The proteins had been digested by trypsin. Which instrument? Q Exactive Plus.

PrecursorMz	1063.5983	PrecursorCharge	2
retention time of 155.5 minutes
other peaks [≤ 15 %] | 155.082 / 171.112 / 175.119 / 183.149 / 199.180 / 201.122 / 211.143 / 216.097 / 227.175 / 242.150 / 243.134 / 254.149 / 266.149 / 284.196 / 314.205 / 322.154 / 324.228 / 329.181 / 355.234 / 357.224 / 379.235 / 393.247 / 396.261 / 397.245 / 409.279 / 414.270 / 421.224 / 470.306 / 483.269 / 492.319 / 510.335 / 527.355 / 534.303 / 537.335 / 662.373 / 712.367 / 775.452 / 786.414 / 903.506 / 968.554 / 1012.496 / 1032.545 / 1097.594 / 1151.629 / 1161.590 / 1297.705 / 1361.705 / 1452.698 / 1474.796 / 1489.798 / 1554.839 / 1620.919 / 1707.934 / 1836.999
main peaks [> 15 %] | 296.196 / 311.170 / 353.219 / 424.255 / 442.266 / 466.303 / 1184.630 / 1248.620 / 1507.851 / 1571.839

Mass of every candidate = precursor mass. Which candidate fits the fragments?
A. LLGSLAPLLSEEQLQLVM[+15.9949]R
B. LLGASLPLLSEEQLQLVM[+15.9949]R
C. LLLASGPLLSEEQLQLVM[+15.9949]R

Option: B; peptide: LLGASLPLLSEEQLQLVM[+15.9949]R. How many b and y ions match? 16 for A, 18 for B and 15 for C.

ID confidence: 99%
Fragment annotation: LG internal (171.11) | y1 (175.12) | LP-CO internal (183.15) | a2 (199.18) | SL internal (201.12) | LP internal (211.14) | GAS internal (216.10) | b2 (227.18) | QL internal (242.15) | b3 (284.20) | LLS-H2O internal (296.20) | LLS internal (314.21) | y2 (322.15) | LPL internal (324.23) | LGAS internal (329.18) | b4 (355.23) | y3-CH4SO (357.22) | a5 (414.27) | y3 (421.22) | b5-H2O (424.26) | b5 (442.27) | y4-CH4SO (470.31) | y4 (534.30) | b6-H2O (537.34) | y5 (662.37) | y6 (775.45) | y13++ (786.41) | y7 (903.51) | y8-CH4SO (968.55) | y8 (1032.55) | y9-CH4SO (1097.59) | y9 (1161.59) | y10-CH4SO (1184.63) | y10 (1248.62) | y11-CH4SO (1297.71) | y11 (1361.71) | y12 (1474.80) | y13-CH4SO (1507.85) | y13 (1571.84) | y14-CH4SO (1620.92)